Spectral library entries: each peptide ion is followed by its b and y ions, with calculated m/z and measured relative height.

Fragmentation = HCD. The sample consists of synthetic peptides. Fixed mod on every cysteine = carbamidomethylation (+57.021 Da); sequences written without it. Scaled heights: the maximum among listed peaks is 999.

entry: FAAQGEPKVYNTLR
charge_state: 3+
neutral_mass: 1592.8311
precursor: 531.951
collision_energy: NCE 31
mz: [175.119, 219.113, 290.150, 389.251, 447.264, 495.790, 503.294, 560.311, 588.822, 652.852, 666.357, 688.370, 723.889, 765.425, 893.520, 990.573, 1119.616, 1176.637]
intensity: [100, 509, 70, 20, 50, 490, 100, 10, 340, 180, 300, 999, 490, 240, 60, 500, 10, 100]
annotation: ["y1", "b2", "b3", "y3", "y7 2+", "y8 2+", "y4", "y9 2+", "y10 2+", "y11 2+", "y5", "y12 2+", "y13 2+", "y6", "y7", "y8", "y9", "y10"]

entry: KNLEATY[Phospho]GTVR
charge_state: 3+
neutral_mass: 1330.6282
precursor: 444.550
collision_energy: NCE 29
mz: [175.119, 188.121, 243.145, 274.187, 356.229, 375.235, 388.671, 424.189, 432.257, 485.272, 556.309, 657.357, 675.286, 776.334, 847.371]
intensity: [230, 20, 60, 180, 100, 160, 380, 20, 999, 170, 260, 40, 769, 150, 40]
annotation: ["y1", "y3 2+", "b2", "y2", "b3", "y3", "y6 2+", "y7 2+", "y4", "b4", "b5", "b6", "y5", "y6", "y7"]

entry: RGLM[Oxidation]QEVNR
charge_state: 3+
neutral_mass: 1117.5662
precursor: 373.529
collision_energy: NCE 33
mz: [175.119, 214.130, 237.628, 289.162, 327.214, 388.230, 474.249, 517.273, 602.308, 645.331, 731.350]
intensity: [350, 110, 60, 270, 999, 569, 240, 250, 70, 110, 20]
annotation: ["y1", "b2", "b4 2+", "y2", "b3", "y3", "b4", "y4", "b5", "y5", "b6"]

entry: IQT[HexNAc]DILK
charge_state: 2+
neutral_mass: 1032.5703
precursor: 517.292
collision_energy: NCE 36
mz: [147.113, 242.150, 260.197, 373.281, 488.308]
intensity: [290, 999, 450, 470, 240]
annotation: ["y1", "b2", "y2", "y3", "y4"]